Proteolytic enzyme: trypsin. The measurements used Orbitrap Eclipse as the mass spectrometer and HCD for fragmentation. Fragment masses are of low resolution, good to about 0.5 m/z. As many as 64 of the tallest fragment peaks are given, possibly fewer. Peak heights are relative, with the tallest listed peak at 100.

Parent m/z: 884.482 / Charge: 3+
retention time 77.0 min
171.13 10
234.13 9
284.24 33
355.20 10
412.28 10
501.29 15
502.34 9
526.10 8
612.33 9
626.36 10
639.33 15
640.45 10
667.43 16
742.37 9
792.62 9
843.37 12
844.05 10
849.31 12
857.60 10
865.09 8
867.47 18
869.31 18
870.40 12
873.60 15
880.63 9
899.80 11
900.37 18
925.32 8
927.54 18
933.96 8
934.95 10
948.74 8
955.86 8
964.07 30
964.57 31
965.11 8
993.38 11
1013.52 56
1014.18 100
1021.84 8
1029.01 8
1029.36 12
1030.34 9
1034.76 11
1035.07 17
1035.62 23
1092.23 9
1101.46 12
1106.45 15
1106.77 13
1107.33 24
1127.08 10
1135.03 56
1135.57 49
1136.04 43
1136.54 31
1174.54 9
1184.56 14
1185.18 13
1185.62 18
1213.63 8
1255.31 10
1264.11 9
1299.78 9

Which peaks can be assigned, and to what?
y2 234.13
y5 501.29
y7 742.37
y9 927.54
y15^2 792.62
y16^2 843.37
y17^2 900.37
y18^2 964.07
y19^2 1013.52
y20^2 1106.45
y21^2 1135.03
y22^2 1184.56
b2 171.13
b3 284.24
b6 626.36
y6-NH3 612.33
a5 412.28

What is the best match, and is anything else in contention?
LGLVGWVQNTDRGTVQGQLQGPISK (99%)

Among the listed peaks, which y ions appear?
y2, y5, y7, y9, y15, y16, y17, y18, y19, y20, y21 and y22.

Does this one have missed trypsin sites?
1 skipped, after R12.